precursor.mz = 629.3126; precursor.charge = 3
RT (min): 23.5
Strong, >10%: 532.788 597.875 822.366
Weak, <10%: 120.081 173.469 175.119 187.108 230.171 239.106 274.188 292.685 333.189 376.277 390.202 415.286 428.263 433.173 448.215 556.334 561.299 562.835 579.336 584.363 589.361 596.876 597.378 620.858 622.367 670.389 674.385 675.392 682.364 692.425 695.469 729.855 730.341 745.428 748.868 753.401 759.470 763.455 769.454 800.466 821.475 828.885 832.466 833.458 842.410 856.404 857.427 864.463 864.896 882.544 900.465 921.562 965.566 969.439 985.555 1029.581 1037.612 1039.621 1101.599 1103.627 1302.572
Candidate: [+229.1629]-C[+57.0215]PYD[+57.0215]FFADRPGVR (likely, 70%)
Peaks accounted for: 822.37 [b(4)], 532.79 [y(9)^2], 274.19 [y(2)], 175.12 [y(1)], 292.69 [y(5)^2], 120.08 [Imm-F], 748.87 [y(12)^2], 753.40 [y(7)-NH3], 390.20 [b(1)], 230.17 [cleaved tag], 428.26 [y(4)], 969.44 [b(5)], 1302.57 [b(8)], 682.36 [y(6)-NH3], 856.40 [b(12)^2], 900.47 [y(8)-NH3], 584.36 [y(5)], 433.17 [internal-PYD[+57.0215]]

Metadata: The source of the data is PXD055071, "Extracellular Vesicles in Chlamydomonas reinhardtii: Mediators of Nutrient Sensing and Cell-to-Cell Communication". The analysed material came from Chlamydomonas reinhardtii. Protease used: trypsin. Instrument = Orbitrap Fusion; fragmentation = HCD.